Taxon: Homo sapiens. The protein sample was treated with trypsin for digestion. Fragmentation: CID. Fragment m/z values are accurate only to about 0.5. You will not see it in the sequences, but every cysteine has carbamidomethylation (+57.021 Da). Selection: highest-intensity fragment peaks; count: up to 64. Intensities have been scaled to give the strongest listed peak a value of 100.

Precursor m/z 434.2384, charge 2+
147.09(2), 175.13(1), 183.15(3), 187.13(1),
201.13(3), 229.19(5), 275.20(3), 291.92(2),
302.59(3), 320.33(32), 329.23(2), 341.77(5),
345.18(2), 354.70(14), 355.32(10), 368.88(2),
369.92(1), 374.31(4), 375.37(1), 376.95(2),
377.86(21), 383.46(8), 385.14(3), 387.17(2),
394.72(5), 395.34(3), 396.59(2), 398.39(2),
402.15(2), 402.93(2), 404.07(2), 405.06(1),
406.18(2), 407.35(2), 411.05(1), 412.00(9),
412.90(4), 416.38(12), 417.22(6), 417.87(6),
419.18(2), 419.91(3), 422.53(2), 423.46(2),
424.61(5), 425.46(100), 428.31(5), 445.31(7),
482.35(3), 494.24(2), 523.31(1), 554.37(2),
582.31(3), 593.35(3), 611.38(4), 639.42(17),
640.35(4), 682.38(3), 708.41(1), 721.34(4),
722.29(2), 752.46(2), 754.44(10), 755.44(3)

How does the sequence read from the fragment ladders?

The uncharged mass of the precursor at m/z 434.2384 (2+) is 866.462 Da.

y series from the C-terminal end, starting value H2O + H+ (19.018):
y(n) 275.20: +256.18 = maybe K/Q + K/Q
y(n) 374.31: +99.11 = V
y(n) 445.31: +71.00 = A
y(n) 582.31: +137.00 = H
y(n) 639.42: +57.11 = G
y(n) 754.44: +115.02 = D
MH+ - last y ion: 113.03 = L/I

b series (read from the N-terminus; start 1.007, a proton):
b2 229.19: +228.18 = a gap, perhaps D + L/I, or E + V, or M + P, or N + N
b(n) 593.35: +364.16 = a gap (residues unknown)
b(n) 721.34: +127.99 = a gap, perhaps K/Q, or A + G
Last b -> MH+ - H2O (whole peptide): 128.12 = K/Q

These singly charged ions give only part of the sequence: LDGHAV<gap 127.99>(K/Q). L = Leu or Ile.

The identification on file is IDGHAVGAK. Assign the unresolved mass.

127.99 Da is GA, whose residues add up to 128.059.
The whole peptide comes to 866.461 Da, against 866.462 measured.

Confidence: 99%
Ions assigned: 229.19 -> b2; 275.20 -> y3; 320.33 -> y7 2+; 374.31 -> y4; 375.37 -> y4 isotope; 377.86 -> y8 2+; 425.46 -> prec-H2O 2+; 428.31 -> y5-NH3; 445.31 -> y5; 582.31 -> y6; 593.35 -> b6; 639.42 -> y7; 640.35 -> y7 isotope; 721.34 -> b8; 722.29 -> b8 isotope; 754.44 -> y8; 755.44 -> y8 isotope